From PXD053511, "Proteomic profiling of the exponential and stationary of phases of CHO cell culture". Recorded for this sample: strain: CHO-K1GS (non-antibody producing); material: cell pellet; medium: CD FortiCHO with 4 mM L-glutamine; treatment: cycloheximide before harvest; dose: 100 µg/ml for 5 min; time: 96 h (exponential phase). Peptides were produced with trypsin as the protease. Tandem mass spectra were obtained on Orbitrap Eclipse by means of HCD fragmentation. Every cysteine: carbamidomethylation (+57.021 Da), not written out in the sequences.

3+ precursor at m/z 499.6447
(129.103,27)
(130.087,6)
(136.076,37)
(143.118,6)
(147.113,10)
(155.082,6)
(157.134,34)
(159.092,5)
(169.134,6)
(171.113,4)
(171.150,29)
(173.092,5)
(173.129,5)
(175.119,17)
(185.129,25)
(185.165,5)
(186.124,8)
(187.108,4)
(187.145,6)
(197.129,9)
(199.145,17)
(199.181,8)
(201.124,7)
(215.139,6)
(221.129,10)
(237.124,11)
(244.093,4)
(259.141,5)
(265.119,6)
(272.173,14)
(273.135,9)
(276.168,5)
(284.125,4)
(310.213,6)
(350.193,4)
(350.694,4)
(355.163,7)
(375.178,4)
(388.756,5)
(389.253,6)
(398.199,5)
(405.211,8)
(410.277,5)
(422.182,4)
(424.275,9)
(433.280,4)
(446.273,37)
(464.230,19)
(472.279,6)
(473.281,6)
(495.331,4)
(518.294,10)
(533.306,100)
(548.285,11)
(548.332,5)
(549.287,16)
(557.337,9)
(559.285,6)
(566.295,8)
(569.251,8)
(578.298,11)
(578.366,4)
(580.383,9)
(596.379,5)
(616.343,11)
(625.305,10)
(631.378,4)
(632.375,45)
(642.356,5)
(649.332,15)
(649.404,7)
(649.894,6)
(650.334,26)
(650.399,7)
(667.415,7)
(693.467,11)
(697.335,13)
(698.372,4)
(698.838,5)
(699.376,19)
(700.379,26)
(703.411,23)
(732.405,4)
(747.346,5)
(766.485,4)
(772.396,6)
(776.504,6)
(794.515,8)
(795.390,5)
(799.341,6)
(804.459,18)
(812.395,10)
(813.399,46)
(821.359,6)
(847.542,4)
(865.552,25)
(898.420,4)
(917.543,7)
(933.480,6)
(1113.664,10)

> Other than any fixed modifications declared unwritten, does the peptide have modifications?
The answer is no.

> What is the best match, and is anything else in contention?
1. VVGKPVLTAVSGITR	0.99

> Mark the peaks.
175.119 [y1 +R], 276.168 [y2 +T], 389.253 [y3 +I], 446.273 [y4 +G], 533.306 [y5 +S], 632.375 [y6 +V], 703.411 [y7 +A], 804.459 [y8 +T], 917.543 [y9 +L], 1113.664 [y11 +PV], 557.337 [y11(2+)], 649.894 [y13(2+) +GK], 199.145 [b2 +VV], 580.383 [b6], 693.467 [b7 +L], 794.515 [b8 +T], 865.552 [b9 +A], 433.280 [b9(2+)], 259.141 [y2-NH3], 186.124 [y3-H2O(2+)], 548.332 [y11-H2O(2+)], 776.504 [b8-H2O], 388.756 [b8-H2O(2+)], 847.542 [b9-H2O], 424.275 [b9-H2O(2+)], 171.150 [a2], 310.213 [internal PVL], 650.399 [y13(2+) M+1]

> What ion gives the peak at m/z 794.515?
At m/z 794.515: b8, corresponding to the first 8 residues (VVGKPVLT), charge 1+.

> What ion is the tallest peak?
m/z 533.306 represents y5, namely the last 5 residues (SGITR), charge 1+.